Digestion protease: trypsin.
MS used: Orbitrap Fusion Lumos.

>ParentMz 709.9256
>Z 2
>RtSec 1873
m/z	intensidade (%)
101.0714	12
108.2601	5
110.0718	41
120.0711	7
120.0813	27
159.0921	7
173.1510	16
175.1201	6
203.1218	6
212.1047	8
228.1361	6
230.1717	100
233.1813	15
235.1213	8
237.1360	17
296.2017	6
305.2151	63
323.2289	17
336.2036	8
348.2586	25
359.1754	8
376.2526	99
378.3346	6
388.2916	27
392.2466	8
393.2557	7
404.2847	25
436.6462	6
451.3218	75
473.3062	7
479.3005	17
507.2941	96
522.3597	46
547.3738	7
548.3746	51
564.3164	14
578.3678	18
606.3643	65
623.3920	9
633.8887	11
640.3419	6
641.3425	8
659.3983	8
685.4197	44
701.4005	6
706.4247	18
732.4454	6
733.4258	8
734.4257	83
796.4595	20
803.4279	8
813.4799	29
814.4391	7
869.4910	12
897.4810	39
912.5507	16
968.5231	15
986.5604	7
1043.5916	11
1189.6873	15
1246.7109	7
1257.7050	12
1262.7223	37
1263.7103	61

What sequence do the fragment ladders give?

Neutral mass 1417.837 Da (precursor m/z 709.9256, 2+).

y series, C-terminal residue first, counted from water plus a proton (19.018):
y1 451.3218: +432.3040 = K(+304.21)
y2 522.3597: +71.0379 = A
y3 685.4197: +163.0600 = Y
y4 813.4799: +128.0602 = Q
y5 912.5507: +99.0708 = V
y6 1043.5916: +131.0409 = M
Beyond the last y ion, up to the whole peptide (MH+): 375.25 = A with the terminal +304.21

Take a proton (1.007) as the start and read the b series from the N-terminus:
b1 376.2526: +375.2453 = A with the terminal +304.21
b2 507.2941: +131.0415 = M
b3 606.3643: +99.0702 = V
b4 734.4257: +128.0614 = Q
b5 897.4810: +163.0553 = Y
b6 968.5231: +71.0421 = A
The last b ion falls 432.31 short of MH+ minus water, which corresponds to K(+304.21)

With a calculated mass of 1417.825 Da, (tmtpro)-AMVQYAK(tmtpro) is the matched peptide.

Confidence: 0.99
Annotated peaks: 101.0714 is Q immonium; 228.1361 is int(VQ); 305.2151 is intact tag; 348.2586 is a1; 359.1754 is int(MVQ); 376.2526 is b1; 451.3218 is y1; 479.3005 is a2; 507.2941 is b2; 522.3597 is y2; 578.3678 is a3; 606.3643 is b3; 685.4197 is y3; 706.4247 is a4; 734.4257 is b4; 796.4595 is y4-NH3; 813.4799 is y4; 869.4910 is a5; 897.4810 is b5; 912.5507 is y5; 968.5231 is b6; 1043.5916 is y6